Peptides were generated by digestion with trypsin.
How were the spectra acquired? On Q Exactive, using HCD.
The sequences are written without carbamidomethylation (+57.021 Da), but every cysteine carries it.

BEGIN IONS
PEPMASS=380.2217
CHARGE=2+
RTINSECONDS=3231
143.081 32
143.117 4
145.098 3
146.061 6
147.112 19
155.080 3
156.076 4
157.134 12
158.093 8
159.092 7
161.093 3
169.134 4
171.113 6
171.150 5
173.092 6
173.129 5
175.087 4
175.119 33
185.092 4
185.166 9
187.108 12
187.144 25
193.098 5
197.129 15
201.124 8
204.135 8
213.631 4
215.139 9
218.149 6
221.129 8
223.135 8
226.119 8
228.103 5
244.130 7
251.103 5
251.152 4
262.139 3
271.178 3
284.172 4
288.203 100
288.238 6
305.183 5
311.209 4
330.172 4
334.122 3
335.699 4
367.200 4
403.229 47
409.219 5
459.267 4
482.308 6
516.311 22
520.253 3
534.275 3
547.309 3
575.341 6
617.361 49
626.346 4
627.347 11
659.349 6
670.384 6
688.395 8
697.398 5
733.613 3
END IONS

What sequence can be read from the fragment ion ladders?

The 2+ precursor at m/z 380.2217 corresponds to a neutral mass of 758.429 Da.

y series read C-terminus first; origin at water plus a proton (19.018):
y1 175.119: +156.101 = R
y2 288.203: +113.084 = L/I
y3 403.229: +115.026 = D
y4 516.311: +113.082 = L/I
y5 617.361: +101.050 = T
y6 688.395: +71.034 = A
Last y ion to whole peptide (MH+): 71.04 = A

b ions in order from the N-terminus, measured from a proton (1.007):
b2 143.081: +142.074 = a mass that would fit A + A
b3 244.130: +101.049 = T

The matched peptide reads AATLDLR and has a calculated mass of 758.429 Da. Telling L from I takes more than these masses.

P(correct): 0.99
Assigned peaks: 143.081 -> b2; 145.098 -> internal AT-CO; 155.080 -> internal AT-H2O; 158.093 -> y1-NH3; 173.092 -> internal AT; 175.119 -> y1; 187.144 -> internal TL-CO; 197.129 -> internal TL-H2O; 215.139 -> internal TL; 226.119 -> b3-H2O; 244.130 -> b3; 271.178 -> y2-NH3; 288.203 -> y2; 335.699 -> y6-H2O++; 403.229 -> y3; 516.311 -> y4; 617.361 -> y5; 670.384 -> y6-H2O; 688.395 -> y6